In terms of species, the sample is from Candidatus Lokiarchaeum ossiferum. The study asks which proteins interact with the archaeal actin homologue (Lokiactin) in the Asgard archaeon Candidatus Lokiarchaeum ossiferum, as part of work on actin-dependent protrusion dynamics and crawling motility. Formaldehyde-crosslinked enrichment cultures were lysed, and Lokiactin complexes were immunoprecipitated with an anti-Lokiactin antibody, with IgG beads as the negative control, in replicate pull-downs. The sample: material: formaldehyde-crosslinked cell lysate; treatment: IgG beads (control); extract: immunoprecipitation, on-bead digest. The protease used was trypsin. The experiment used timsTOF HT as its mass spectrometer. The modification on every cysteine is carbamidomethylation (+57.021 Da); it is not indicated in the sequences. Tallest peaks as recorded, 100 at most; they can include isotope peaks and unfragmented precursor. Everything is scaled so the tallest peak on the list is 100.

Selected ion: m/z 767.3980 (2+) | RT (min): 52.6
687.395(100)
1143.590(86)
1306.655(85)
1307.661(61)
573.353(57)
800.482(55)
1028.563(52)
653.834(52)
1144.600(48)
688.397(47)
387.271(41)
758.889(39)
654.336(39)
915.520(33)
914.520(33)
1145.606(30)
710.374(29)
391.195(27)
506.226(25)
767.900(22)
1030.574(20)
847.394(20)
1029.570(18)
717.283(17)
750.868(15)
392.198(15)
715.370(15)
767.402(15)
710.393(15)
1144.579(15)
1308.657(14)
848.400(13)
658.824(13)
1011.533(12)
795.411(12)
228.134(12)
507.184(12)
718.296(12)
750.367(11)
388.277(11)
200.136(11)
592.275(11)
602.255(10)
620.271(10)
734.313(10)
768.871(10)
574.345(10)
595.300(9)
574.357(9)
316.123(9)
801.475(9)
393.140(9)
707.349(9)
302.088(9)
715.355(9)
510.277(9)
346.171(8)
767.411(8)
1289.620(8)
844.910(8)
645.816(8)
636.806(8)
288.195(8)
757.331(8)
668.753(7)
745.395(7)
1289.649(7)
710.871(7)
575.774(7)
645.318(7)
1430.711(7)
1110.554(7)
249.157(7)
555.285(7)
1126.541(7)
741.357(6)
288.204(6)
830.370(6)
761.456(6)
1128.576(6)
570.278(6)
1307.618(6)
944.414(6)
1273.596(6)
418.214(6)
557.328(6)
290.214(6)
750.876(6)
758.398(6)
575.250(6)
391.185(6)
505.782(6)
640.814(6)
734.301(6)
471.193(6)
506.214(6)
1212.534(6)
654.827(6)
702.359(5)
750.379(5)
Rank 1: NLYDNNLNWVIR (prob. 99%)
Molecular formula: C69H104N20O20; Calculated monoisotopic mass: 1532.7736 Da; Mass error: +5.1 ppm; Bonds covered: 10 of 11; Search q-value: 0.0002; Protein match: 2-amino-3-ketobutyrate coenzyme A ligase (NEF87_000165, A0ABY6HKG1); Protein positions: 15-26; Taxon: Candidatus Lokiarchaeum
Marked peaks: {"288.204": "y(2)", "387.271": "y(3)", "573.353": "y(4)", "687.395": "y(5)", "800.482": "y(6)", "914.520": "y(7)", "1028.563": "y(8)", "1143.590": "y(9)", "1306.655": "y(10)", "653.834": "y(10)^2+", "710.374": "y(11)^2+", "228.134": "b(2)", "391.195": "b(3)", "506.226": "b(4)", "620.271": "b(5)", "734.313": "b(6)", "847.394": "b(7)", "1011.533": "y(8)-17", "1289.620": "y(10)-17", "645.318": "y(10)-17^2+", "602.255": "b(5)-18", "717.283": "b(6)-17", "830.370": "b(7)-17", "944.414": "b(8)-17", "200.136": "a(2)", "592.275": "a(5)", "758.398": "p-18^2+", "758.889": "p-17^2+", "393.140": "internal-YDN", "507.184": "internal-YDNN", "388.277": "y(3) M+1", "392.198": "b(3) M+1", "574.357": "y(4) M+1", "645.816": "y(10)-17^2+ M+1", "654.336": "y(10)^2+ M+1", "688.397": "y(5) M+1", "710.871": "y(11)^2+ M+1", "848.400": "b(7) M+1", "915.520": "y(7) M+1", "1029.570": "y(8) M+1", "1030.574": "y(8) M+2", "1144.600": "y(9) M+1", "1145.606": "y(9) M+2", "1307.661": "y(10) M+1", "1308.657": "y(10) M+2"}